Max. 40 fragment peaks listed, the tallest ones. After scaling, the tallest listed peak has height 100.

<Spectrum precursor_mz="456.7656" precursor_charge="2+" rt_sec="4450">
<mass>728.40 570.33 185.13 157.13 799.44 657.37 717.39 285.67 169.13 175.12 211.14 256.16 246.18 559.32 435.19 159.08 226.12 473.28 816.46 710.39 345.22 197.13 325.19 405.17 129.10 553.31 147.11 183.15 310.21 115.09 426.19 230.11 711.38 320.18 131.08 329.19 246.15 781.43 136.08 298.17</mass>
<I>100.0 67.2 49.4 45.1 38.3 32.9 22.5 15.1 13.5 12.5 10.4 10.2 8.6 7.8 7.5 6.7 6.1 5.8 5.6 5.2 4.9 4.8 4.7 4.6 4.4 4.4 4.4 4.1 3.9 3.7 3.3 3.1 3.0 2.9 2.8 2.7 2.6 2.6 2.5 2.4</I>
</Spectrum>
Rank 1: LAASPQVAR (confident, 99%)
Calculated mass: 911.5189 Da
Cleavages seen: 8 of 8
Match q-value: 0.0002
Protein: DNA repair protein RadA (radA, Q9KPM4)
Observed mass: 911.517 Da
Labelled peaks: 131.08 is int AS-28; 157.13 is a2; 159.08 is int AS; 175.12 is y1; 185.13 is b2; 226.12 is int PQ; 230.11 is int AAS; 246.15 is y2; 256.16 is b3; 285.67 is y5^2; 320.18 is y6-18^2; 325.19 is b4-18; 329.19 is y6^2; 345.22 is y3; 473.28 is y4; 553.31 is y5-17; 570.33 is y5; 657.37 is y6; 710.39 is y7-18; 728.40 is y7; 781.43 is y8-18; 799.44 is y8

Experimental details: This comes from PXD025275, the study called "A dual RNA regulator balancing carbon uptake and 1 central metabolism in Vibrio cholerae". Species sampled: Vibrio cholerae O1 biovar El Tor str. N16961. Sample conditions: material: cell lysate immunoprecipitate; genotype: wild type with SPA-tagged vcdP over-expression plasmid; treatment: anti-FLAG pull-down; medium: LB; time: mid-log phase. Proteins were digested with trypsin. Spectra were recorded on Q Exactive Plus using HCD fragmentation.